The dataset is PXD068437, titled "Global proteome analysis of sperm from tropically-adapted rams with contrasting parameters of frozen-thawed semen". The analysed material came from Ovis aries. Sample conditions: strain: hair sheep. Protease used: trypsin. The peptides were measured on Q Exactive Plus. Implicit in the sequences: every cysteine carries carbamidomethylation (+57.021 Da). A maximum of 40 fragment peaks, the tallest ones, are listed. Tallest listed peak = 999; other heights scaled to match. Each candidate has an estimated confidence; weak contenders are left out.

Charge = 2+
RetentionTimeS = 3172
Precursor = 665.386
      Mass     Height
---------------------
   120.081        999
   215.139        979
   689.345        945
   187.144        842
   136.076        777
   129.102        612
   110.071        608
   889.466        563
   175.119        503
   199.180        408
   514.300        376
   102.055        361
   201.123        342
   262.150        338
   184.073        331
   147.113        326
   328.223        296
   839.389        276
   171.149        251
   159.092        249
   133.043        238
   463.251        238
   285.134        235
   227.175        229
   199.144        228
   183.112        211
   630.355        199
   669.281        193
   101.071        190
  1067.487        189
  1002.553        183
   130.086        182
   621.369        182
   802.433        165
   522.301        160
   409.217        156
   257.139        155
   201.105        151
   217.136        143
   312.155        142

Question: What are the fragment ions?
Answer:
m/z 147.113: y1 +K
m/z 463.251: y5
m/z 689.345: y7 +PE
m/z 802.433: y8 +L
m/z 889.466: y9 +S
m/z 1002.553: y10 +I
m/z 215.139: b2 +TL
m/z 328.223: b3 +L
m/z 129.102: y1-H2O
m/z 130.086: y1-NH3
m/z 187.144: a2
m/z 102.055: immonium E

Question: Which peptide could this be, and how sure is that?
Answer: TLLISLPESGATK [99%]

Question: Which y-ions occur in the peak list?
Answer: y1, y5, y7, y8, y9 and y10.

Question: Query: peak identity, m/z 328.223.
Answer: The peak at m/z 328.223 comes from b3, that is, the first 3 residues (TLL), charge 1+.

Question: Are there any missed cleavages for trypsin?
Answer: The peptide contains none.

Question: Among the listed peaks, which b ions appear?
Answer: b2 and b3.